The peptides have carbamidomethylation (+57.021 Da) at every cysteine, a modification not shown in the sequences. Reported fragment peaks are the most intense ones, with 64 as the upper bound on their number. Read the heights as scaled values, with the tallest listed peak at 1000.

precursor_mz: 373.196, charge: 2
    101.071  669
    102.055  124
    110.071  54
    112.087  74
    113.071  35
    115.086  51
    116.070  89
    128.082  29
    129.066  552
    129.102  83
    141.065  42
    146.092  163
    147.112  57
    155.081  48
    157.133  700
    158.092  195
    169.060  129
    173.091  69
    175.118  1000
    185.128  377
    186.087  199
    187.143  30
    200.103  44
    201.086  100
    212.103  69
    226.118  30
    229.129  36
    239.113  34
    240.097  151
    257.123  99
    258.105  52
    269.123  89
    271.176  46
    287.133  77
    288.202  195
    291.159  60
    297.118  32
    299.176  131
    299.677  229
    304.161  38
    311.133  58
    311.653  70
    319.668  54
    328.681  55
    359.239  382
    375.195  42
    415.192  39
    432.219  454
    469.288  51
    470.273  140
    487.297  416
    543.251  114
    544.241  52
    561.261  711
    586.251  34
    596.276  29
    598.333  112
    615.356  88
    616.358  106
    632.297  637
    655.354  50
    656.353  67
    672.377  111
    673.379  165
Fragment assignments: y1 175.118; y2 304.161; y3 375.195; y4 432.219; y5 561.261; y6 632.297; b2 185.128; y1-NH3 158.092; y2-NH3 287.133; y4-NH3 415.192; y5-H2O 543.251; a2 157.133; AE-CO internal 173.091; AE internal 201.086; AEG-H2O internal 240.097; AEG internal 258.105; imm E 102.055; imm R-NH3 112.087
Top candidate: LAEGAER
ID confidence: secure
Chemical formula: C30H52N10O12; Theoretical neutral mass: 744.3766 Da; From protein: Coatomer subunit beta' (COPB2, P35606); Protein positions: 715-721; Neutral mass: 744.377 Da
Probable co-eluting peptide: AGQQALR (2+, m/z 372.21): b2 129.066; b3 257.123; y2 288.202; y3 359.239; y4 487.297; y5 615.356; y6 672.377

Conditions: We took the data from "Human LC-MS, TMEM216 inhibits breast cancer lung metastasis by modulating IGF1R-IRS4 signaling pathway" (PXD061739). organism=Homo sapiens. The study examines how TMEM216 restrains breast cancer lung metastasis through IGF1R-IRS4 signaling. To find TMEM216-associated proteins, Flag-tagged TMEM216 was expressed in 293FT cells, affinity-purified, and the eluate was resolved by SDS-PAGE and analyzed by mass spectrometry. Only a single run is deposited. Conditions of this sample: strain: 293FT; material: cells; genotype: Flag-TMEM216 expression; treatment: Flag pull-down, bait TMEM216; extract: anti-Flag affinity eluate, SDS-PAGE gel band. Proteolysis: trypsin. Run on Q Exactive, fragmented with HCD.